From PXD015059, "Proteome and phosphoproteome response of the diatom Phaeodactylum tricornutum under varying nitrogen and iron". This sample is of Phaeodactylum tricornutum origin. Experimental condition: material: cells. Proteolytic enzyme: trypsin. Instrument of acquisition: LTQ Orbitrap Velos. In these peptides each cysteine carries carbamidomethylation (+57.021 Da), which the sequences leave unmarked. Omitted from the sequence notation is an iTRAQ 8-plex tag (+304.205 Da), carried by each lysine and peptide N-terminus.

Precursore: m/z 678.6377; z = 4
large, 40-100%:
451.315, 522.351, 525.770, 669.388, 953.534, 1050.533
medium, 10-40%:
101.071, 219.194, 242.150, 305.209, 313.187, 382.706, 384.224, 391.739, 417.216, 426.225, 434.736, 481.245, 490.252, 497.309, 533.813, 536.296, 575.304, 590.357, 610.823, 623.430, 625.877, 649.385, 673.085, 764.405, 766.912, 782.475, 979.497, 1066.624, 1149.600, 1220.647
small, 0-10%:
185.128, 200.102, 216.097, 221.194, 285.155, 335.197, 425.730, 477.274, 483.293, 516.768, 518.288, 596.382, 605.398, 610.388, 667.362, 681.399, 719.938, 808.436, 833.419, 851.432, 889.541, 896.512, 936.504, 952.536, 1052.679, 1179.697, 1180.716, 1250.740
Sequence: SGSIDSQAVALQALLGNLM(+15.99)AK (99%)
Modifications: oxidation on M19
Formula: C103[13C]14H203N31[15N]2O37S
Calculated mass: 2710.5149 Da
Error: +2.5 ppm
Share of listed intensity explained: 58%
Backbone bonds with an ion: 17 of 20
Source protein: Myosin 29 (C6JVY2)
Residues: 1589-1609
Species: Phaeodactylum tricornutum
Measured neutral mass: 2710.522 Da
Order not fixed by the main ion series: S1-S3, L11-Q12
Peak identities:
m/z 101.07: immonium Q
m/z 185.13: internal AL
m/z 200.10: internal QA
m/z 216.10: internal SQ
m/z 242.15: internal LQ
m/z 285.16: internal LGN
m/z 305.21: cleaved tag
m/z 313.19: internal ALQ
m/z 335.20: y3++
m/z 384.22: internal ALQA
m/z 391.74: y4++
m/z 451.32: y1+
m/z 477.27: y6++
m/z 518.29: b3-H2O+
m/z 522.35: y2+
m/z 533.81: y7++
m/z 536.30: b3+
m/z 590.36: y8++
m/z 625.88: y9++
m/z 649.39: b4+
m/z 669.39: y3+
m/z 681.40: y10-NH3++
m/z 764.41: b5+
m/z 782.48: y4+
m/z 833.42: b6-H2O+
m/z 851.43: b6+
m/z 889.54: y6-CH4SO+
m/z 896.51: y5+
m/z 936.50: y6-NH3+
m/z 953.53: y6+
m/z 979.50: b7+
m/z 1050.53: b8+
m/z 1066.62: y7+
m/z 1149.60: b9+
m/z 1179.70: y8+
m/z 1220.65: b10+
m/z 1250.74: y9+